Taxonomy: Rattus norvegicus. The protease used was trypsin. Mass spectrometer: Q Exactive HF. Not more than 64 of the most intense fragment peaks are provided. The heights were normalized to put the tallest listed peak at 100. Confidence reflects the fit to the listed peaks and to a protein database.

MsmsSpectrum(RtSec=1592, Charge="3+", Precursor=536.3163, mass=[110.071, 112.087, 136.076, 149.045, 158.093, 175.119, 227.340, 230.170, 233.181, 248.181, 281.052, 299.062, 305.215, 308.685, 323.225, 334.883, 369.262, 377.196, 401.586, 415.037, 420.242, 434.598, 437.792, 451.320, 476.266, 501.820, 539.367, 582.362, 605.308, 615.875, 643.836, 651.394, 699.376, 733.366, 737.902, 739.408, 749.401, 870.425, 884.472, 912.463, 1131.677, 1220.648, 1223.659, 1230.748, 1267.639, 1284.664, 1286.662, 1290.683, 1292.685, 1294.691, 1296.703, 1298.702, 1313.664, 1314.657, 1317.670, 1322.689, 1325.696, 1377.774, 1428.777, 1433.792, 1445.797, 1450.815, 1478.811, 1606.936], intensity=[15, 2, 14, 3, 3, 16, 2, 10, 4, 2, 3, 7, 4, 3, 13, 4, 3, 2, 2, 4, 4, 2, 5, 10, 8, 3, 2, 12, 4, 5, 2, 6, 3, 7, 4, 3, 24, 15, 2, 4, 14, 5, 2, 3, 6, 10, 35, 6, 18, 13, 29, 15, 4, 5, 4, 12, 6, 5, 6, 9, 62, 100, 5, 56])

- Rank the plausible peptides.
  [TMTpro]-K[TMTpro]HQEVAMR
How sure: confident, 99%

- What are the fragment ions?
  y1	175.119
y3	377.196
y4	476.266
y5	605.308
y6	733.366
y7	870.425
b1^2	369.262
b2^2	437.792
b3^2	501.820
b4	1131.677
b5	1230.748
b5^2	615.875
b6^2	651.394
y1-NH3	158.093
precursor	1606.936
imm(H)	110.071
imm(R-NH3)	112.087
cleaved tag	305.215